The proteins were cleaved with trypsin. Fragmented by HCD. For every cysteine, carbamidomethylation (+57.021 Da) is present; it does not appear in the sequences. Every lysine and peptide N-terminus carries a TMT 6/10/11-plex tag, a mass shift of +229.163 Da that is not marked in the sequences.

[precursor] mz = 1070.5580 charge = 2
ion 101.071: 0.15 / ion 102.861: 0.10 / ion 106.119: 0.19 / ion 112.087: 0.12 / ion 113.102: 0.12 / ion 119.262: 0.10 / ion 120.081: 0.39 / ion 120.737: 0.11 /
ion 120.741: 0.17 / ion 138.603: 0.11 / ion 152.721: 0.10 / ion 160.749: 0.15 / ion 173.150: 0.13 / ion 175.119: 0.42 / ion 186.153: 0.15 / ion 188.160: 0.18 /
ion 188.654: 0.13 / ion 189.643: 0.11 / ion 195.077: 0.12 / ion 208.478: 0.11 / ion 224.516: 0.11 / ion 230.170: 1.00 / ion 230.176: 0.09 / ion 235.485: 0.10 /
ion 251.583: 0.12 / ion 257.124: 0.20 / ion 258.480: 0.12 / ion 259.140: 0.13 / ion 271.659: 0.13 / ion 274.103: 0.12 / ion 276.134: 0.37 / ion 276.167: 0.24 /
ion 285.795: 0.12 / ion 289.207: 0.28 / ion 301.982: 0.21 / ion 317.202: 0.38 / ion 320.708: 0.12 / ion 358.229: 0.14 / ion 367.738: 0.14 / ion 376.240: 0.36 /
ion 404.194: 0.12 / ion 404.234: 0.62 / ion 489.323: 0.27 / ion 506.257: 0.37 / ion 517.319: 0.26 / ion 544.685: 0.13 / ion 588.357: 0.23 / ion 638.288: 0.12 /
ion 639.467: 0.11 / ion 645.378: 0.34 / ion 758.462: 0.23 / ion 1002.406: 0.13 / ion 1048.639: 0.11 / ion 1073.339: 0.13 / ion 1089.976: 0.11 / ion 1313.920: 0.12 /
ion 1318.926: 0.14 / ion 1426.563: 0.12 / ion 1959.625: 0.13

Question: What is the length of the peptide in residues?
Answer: Its length is 18 residues.

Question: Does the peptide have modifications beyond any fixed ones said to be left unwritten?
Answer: None.

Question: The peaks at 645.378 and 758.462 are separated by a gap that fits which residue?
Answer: Difference 113.084, in line with leucine or isoleucine (L/I) (residue mass 113.084).

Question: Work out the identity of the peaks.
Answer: [(175.119, "y1+"), (276.167, "y2+"), (506.257, "y4+"), (317.202, "b1+"), (404.234, "b2+"), (517.319, "b3+"), (588.357, "b4+"), (645.378, "b5+"), (758.462, "b6+"), (259.140, "y2-NH3+"), (289.207, "a1+"), (376.240, "a2+"), (489.323, "a3+"), (274.103, "internal TGD"), (404.194, "internal FQQ"), (101.071, "imm(Q)"), (112.087, "imm(R-NH3)"), (120.081, "imm(F)"), (230.170, "whole tag")]

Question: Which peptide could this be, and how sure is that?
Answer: SSIAGLFQQISTGDETTR
Probability: 99%

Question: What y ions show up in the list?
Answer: y1, y2 and y4.

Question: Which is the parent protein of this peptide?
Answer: Apoptosis inhibitor 5 homolog (cass, Q9V431), residues 133 to 150.

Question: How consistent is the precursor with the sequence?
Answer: Computed m/z 1070.5578, giving +0.2 ppm error.

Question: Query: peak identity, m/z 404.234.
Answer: At m/z 404.234 the ion is b2+, which denotes the first 2 residues (SS), charge 1+.